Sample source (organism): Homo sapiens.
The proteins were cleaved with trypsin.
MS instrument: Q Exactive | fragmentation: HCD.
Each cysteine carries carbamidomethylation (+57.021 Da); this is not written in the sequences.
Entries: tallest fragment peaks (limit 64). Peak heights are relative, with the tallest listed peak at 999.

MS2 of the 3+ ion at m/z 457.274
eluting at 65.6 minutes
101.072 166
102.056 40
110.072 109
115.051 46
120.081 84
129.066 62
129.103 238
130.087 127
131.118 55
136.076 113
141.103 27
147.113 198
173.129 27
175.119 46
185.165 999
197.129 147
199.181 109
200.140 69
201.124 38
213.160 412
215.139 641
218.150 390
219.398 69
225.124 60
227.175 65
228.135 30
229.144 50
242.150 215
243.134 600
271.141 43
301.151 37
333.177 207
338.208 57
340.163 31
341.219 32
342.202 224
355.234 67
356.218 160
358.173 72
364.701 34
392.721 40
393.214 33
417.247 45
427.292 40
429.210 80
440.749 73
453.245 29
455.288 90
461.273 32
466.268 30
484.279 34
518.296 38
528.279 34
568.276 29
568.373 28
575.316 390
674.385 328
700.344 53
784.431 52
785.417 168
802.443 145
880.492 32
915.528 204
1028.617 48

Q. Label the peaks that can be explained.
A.
- immonium Q, 101.072
- immonium E, 102.056
- y1-H2O, 129.103
- y1-NH3, 130.087
- y1, 147.113
- a2, 185.165
- int. IL-CO, 199.181
- y2-H2O, 200.140
- y2-NH3, 201.124
- b2, 213.160
- int. LE-CO, 215.139
- y2, 218.150
- int. LE-H2O, 225.124
- int. IL, 227.175
- int. QV, 228.135
- int. LQ, 242.150
- int. LE, 243.134
- y3, 333.177
- int. LEI-H2O, 338.208
- int. LQV, 341.219
- b3, 342.202
- int. ILQ, 355.234
- int. LEI, 356.218
- int. K[GG]D, 358.173
- y6-H2O(2+), 392.721
- y6-NH3(2+), 393.214
- a4, 427.292
- int. K[GG]DA, 429.210
- b4, 455.288
- int. EILQ, 484.279
- int. VK[GG]DA, 528.279
- b5, 568.373
- y4, 575.316
- y5, 674.385
- y6-H2O, 784.431
- y6-NH3, 785.417
- y6, 802.443
- y7, 915.528
- y8, 1028.617

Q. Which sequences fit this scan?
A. VLEILQVK[GG]DAK - near certain

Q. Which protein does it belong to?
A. Centlein (CNTLN, Q9NXG0), residues 162 to 172.